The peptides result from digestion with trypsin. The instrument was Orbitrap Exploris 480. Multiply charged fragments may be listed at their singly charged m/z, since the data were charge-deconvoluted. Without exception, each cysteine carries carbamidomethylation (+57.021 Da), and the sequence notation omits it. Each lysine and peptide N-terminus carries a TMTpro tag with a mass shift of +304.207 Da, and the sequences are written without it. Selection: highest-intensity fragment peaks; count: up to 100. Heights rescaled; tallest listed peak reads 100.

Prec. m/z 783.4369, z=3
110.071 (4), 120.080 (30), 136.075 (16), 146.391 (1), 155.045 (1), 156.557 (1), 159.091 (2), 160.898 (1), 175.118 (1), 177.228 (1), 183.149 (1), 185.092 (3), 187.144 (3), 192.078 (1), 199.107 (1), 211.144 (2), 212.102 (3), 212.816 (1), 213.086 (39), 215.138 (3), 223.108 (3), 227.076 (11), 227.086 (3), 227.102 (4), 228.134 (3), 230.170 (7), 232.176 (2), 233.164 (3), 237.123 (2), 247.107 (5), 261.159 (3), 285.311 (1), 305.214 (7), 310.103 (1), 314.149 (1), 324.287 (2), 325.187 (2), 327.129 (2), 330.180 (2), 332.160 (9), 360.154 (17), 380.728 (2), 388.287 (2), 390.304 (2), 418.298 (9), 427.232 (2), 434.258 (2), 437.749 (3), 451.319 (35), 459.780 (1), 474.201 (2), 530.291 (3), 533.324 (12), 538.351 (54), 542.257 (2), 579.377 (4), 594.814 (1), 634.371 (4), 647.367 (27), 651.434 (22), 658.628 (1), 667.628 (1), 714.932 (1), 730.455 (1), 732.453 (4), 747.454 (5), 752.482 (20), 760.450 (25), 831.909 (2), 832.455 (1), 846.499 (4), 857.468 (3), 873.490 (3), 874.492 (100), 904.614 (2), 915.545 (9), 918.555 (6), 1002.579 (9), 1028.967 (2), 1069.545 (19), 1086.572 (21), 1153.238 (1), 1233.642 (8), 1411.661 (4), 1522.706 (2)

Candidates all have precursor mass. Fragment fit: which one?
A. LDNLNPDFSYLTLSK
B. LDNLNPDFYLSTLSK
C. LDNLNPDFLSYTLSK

The answer is LDNLNPDFLSYTLSK, option C.

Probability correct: 0.99
Peak assignments: 120.08 F immonium, 136.08 Y immonium, 185.09 int. PD-CO, 187.14 int. TL-CO, 212.10 int. NP, 213.09 int. PD, 215.14 int. TL, 228.13 int. NL, 233.16 int. FL-CO, 261.16 int. FL, 305.21 tag ion, 325.19 int. LNP, 327.13 int. NPD, 360.15 int. PDF, 390.30 a1, 418.30 b1, 451.32 y1, 533.32 b2, 538.35 y2, 647.37 b3, 651.43 y3, 732.45 a4, 752.48 y4, 760.45 b4, 846.50 a5, 857.47 b5-NH3, 874.49 b5, 915.55 y5, 1002.58 y6, 1069.55 b7-NH3, 1086.57 b7, 1233.64 b8